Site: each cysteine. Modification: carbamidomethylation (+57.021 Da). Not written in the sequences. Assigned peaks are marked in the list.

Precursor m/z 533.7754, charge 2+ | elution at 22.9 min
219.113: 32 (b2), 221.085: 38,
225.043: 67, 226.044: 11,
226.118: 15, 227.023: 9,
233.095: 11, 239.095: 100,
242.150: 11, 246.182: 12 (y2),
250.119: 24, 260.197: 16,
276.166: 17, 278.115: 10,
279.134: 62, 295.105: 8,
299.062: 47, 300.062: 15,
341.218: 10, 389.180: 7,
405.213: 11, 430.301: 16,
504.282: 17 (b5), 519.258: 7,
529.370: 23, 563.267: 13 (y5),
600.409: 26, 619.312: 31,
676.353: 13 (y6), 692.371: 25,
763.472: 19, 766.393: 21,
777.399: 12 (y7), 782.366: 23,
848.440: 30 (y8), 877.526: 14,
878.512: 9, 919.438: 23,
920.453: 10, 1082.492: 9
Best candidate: FAATLSDDVK
ID confidence: 99%
Close rivals: none close
PTMs: none | Chemical formula: C47H75N11O17 | Theoretical neutral mass: 1065.5342 Da | Intensity explained: 15% | Bond coverage: 5 of 9 | Protein match: Mesencephalic astrocyte-derived neurotrophic factor homolog (LOC113520028, A0A6J1WXU0) | Location: 37-46 | Measured neutral mass: 1065.536 Da | Stretches of unproven order: F1-A2, S6-D8, V9-K10
Probable co-eluting peptide: TSNYAVAVIK (2+, m/z 533.30): 260.197: y2, 430.301: y4, 529.370: y5, 600.409: y6, 763.472: y7

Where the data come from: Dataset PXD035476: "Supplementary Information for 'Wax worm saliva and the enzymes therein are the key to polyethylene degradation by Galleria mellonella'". Taxon: Galleria mellonella. Saliva diluted in Tris-Cl/NaCl/DTT/glycerol buffer; tryptic peptides separated on Easy-nLC 1000 with PepMap C18 (15 cm), 60 min gradient; Q Exactive HF, data-dependent top-15 HCD, positive mode; Sequest/Proteome Discoverer search. Sample details: material: saliva; time: larva; medium: beeswax. enzyme=trypsin. Instrument: Q Exactive HF.